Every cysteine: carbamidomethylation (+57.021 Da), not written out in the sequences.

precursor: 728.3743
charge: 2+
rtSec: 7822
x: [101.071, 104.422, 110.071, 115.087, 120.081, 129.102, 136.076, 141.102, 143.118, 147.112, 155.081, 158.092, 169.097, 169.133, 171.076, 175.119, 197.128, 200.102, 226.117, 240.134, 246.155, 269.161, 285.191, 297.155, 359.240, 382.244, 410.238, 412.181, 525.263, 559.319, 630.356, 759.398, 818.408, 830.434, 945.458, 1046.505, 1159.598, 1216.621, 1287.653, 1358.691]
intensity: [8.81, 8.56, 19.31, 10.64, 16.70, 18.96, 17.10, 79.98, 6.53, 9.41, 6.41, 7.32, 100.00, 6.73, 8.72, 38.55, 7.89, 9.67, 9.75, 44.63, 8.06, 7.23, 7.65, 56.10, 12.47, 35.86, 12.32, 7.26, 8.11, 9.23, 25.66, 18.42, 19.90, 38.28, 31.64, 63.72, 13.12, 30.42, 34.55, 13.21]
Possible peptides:
- PAAGLTDAEAAELAR [99%]
Mods: none | Chemical formula: C61H102N18O23 | Calculated mass: 1454.7365 Da | Mass error: -1.7 ppm | Matched intensity: 78% | Bond coverage: 13 of 14 | Source protein: Succinate--CoA ligase [ADP-forming] subunit beta (sucC, Q7WKM5) | Organism: Bordetella bronchiseptica | Specificity: one end was not made by the enzyme
Ions assigned: 141.102: a2; 158.092: y1-NH3; 169.097: b2; 175.119: y1; 200.102: int AAG; 240.134: b3; 246.155: y2; 269.161: a4; 297.155: b4; 359.240: y3; 382.244: a5; 410.238: b5; 559.319: y5; 630.356: y6; 759.398: y7; 830.434: y8; 945.458: y9; 1046.505: y10; 1159.598: y11; 1216.621: y12; 1287.653: y13; 1358.691: y14

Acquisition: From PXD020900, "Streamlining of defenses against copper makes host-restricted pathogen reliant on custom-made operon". The sample under study is from Bordetella bronchiseptica. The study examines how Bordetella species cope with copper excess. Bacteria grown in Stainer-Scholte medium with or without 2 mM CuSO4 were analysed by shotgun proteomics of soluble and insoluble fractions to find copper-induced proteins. Recorded for this sample: material: cells; medium: Stainer-Scholte medium. The digestion used trypsin. The measurements were made on Q Exactive.